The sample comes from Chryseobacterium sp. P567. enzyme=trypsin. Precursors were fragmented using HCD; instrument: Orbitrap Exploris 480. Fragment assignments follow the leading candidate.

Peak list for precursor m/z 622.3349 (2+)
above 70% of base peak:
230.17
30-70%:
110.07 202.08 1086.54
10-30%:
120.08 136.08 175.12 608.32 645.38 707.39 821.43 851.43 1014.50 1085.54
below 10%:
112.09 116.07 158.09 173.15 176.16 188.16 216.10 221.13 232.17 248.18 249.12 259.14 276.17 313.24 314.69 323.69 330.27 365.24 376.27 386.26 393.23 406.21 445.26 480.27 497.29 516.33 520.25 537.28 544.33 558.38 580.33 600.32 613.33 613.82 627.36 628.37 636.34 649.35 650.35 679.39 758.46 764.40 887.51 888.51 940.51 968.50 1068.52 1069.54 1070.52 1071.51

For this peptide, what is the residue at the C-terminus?
Arginine [R].

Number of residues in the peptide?
8 amino acid residues.

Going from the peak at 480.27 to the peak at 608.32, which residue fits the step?
It works out to 128.05, which fits glutamine (Q) (residue mass 128.06).

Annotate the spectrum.
y1: 175.12
y2: 276.17
y4: 537.28
y5: 636.34
y6: 764.40
y7: 851.43
b1: 393.23
b2: 480.27
b3: 608.32
b4: 707.39
b5: 821.43
b6: 968.50
b7: 1069.54
y1-NH3: 158.09
y2-NH3: 259.14
y3-NH3: 406.21
y4-NH3: 520.25
a1: 365.24
a3: 580.33
a4: 679.39
a6: 940.51
p-H2O²⁺: 613.33
p-NH3²⁺: 613.82
imm(R-NH3): 112.09
imm(F): 120.08
imm(Y): 136.08
cleaved tag: 230.17

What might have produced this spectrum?
[TMT6plex]-YSQVNFTR [0.99]

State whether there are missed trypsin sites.
Missed sites: 0.